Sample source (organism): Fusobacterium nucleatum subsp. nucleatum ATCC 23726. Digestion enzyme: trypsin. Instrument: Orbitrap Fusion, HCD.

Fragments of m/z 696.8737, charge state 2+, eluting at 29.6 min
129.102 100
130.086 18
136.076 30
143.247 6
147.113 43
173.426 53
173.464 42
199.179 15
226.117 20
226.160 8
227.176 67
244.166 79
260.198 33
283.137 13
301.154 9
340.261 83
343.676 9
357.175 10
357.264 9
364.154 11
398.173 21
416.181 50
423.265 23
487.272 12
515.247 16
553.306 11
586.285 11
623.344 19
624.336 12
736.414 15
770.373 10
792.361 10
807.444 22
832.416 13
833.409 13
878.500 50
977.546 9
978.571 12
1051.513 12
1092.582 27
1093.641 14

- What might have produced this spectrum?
  #1 GDKDVAAIAEYLK: confident

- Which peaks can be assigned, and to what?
  129.10 is y(1)-H2O+, 878.50 is y(8)+, 416.18 is b(4)+, 147.11 is y(1)+, 260.20 is y(2)+, 136.08 is imm. Y, 1092.58 is y(10)+, 423.27 is y(3)+, 398.17 is b(4)-H2O+, 623.34 is y(5)+, 130.09 is y(1)-NH3+, 515.25 is b(5)+, 736.41 is y(6)+, 283.14 is b(3)-H2O+, 586.29 is b(6)+, 364.15 is int. AEY, 357.18 is int. DVAA, 301.15 is b(3)+

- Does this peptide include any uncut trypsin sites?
  The sequence shows 1: after K3.